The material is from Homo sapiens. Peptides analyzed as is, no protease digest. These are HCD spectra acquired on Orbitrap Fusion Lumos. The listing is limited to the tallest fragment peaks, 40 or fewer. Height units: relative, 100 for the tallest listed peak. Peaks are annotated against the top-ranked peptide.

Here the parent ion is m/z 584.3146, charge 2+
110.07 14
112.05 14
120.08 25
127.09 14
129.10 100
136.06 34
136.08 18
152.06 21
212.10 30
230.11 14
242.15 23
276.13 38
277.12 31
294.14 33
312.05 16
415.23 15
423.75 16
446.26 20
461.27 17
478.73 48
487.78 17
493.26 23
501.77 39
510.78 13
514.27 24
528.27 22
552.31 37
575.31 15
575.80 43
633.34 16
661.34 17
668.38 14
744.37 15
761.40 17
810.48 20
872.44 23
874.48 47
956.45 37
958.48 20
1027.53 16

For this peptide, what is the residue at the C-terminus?
F, that is, phenylalanine.

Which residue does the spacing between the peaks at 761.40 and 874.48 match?
The gap amounts to 113.08; the matching residue is leucine or isoleucine (L/I) at residue mass 113.08.

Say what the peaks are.
294.14 y2, 633.34 b5, 761.40 b6, 874.48 b7, 501.77 b8^2+, 276.13 y2-H2O, 277.12 y2-NH3, 744.37 b6-NH3, 810.48 b7-CH4SO, 493.26 b8-NH3^2+, 552.31 precursor-CH4SO^2+, 575.31 precursor-H2O^2+, 575.80 precursor-NH3^2+, 120.08 Imm-F

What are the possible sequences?
#1 KTM(+15.99)KQQLQF: 0.99

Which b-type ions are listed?
b5, b6, b7 and b8.

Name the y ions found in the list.
y2.

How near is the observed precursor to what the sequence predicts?
The error is +2.5 ppm, given a calculated m/z of 584.3132.